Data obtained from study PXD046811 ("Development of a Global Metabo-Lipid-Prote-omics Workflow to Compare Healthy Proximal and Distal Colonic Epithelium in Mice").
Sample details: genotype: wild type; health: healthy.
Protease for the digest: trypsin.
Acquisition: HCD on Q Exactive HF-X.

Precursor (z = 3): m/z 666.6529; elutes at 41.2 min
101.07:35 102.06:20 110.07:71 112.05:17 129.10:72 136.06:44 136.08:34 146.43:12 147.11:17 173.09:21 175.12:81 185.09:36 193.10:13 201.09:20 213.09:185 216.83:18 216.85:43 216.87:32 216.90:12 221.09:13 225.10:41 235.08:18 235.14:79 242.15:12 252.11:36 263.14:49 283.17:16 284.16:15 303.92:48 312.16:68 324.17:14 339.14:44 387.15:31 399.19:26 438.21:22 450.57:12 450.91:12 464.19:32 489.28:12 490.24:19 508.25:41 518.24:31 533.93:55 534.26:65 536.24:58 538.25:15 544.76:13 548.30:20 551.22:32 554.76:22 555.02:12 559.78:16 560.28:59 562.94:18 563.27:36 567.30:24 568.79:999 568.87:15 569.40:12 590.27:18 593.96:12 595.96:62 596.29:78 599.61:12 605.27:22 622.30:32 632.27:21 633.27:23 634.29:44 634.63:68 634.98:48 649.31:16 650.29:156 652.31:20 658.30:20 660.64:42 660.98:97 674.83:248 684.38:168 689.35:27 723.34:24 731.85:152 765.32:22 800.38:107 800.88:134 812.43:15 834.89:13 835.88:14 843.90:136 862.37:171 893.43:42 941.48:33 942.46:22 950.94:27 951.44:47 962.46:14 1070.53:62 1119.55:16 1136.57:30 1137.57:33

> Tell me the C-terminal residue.
Arginine, written R.

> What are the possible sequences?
{"PDVSHNPDPC(+57.02)SLNPHRR": 0.99}

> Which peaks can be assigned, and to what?
| m/z | ion |
|---|---|
| 110.07 | immonium H |
| 175.12 | y1 |
| 185.09 | a2 |
| 213.09 | b2 |
| 225.10 | SH internal |
| 252.11 | HN internal |
| 283.17 | y4 2+ |
| 284.16 | a3 |
| 312.16 | b3 |
| 324.17 | VSH internal |
| 339.14 | SHN internal |
| 399.19 | b4 |
| 438.21 | VSHN internal |
| 464.19 | HNPD internal |
| 508.25 | a5 |
| 518.24 | b5-H2O |
| 536.24 | b5 |
| 548.30 | y4-NH3 |
| 551.22 | b10-H2O 2+ |
| 560.28 | y9-NH3 2+ |
| 562.94 | y14 3+ |
| 568.79 | y9 2+ |
| 595.96 | y15 3+ |
| 596.29 | y15 3+ isotope |
| 622.30 | a6 |
| 632.27 | b6-H2O |
| 633.27 | b6-NH3 |
| 650.29 | b6 |
| 660.64 | prec-H2O 3+ |
| 660.98 | prec-NH3 3+ |
| 674.83 | y11 2+ |
| 723.34 | y12-NH3 2+ |
| 731.85 | y12 2+ |
| 800.38 | y13 2+ |
| 800.88 | y13 2+ isotope |
| 834.89 | y14-H2O 2+ |
| 843.90 | y14 2+ |
| 862.37 | b8 |
| 893.43 | y15 2+ |
| 950.94 | y16 2+ |
| 951.44 | y16 2+ isotope |
| 1119.55 | y9-NH3 |
| 1136.57 | y9 |
| 1137.57 | y9 isotope |